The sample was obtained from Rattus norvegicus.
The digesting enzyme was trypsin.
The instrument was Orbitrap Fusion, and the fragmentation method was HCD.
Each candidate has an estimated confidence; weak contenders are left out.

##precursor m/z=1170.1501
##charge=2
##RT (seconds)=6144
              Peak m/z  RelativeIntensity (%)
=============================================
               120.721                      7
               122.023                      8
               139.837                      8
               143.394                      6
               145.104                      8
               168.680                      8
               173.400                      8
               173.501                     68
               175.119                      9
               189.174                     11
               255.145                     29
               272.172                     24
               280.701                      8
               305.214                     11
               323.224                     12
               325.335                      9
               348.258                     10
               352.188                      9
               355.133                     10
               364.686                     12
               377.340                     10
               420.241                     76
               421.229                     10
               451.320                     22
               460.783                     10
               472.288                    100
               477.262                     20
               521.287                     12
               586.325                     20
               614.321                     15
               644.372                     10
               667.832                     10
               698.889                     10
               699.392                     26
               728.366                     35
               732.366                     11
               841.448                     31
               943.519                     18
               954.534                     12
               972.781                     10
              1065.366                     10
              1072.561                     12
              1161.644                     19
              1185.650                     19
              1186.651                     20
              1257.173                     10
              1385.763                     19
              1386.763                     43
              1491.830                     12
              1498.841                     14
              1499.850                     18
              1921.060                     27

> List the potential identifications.
(+304.21)-DGHNLISLLEVLSGDSLPR [99%]

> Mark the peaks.
175.119 -> y1 | 272.172 -> y2 | 472.288 -> y4 | 943.519 -> y9 | 1072.561 -> y10 | 1185.650 -> y11 | 1385.763 -> y13 | 1498.841 -> y14 | 420.241 -> b1 | 477.262 -> b2 | 614.321 -> b3 | 728.366 -> b4 | 841.448 -> b5 | 954.534 -> b6 | 698.889 -> b10++ | 255.145 -> y2-NH3 | 586.325 -> a3 | 1161.644 -> prec-NH3++ | 305.214 -> tag ion | 1186.651 -> y11 13C | 1499.850 -> y14 13C

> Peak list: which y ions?
y1, y2, y4, y9, y10, y11, y13 and y14.

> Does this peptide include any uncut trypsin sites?
Missed cleavages: none.

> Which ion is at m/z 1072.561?
For m/z 1072.561, the assignment is y10: the last 10 residues (EVLSGDSLPR), charge 1+.

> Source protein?
Plectin (Plec, P30427), residues 215 to 233.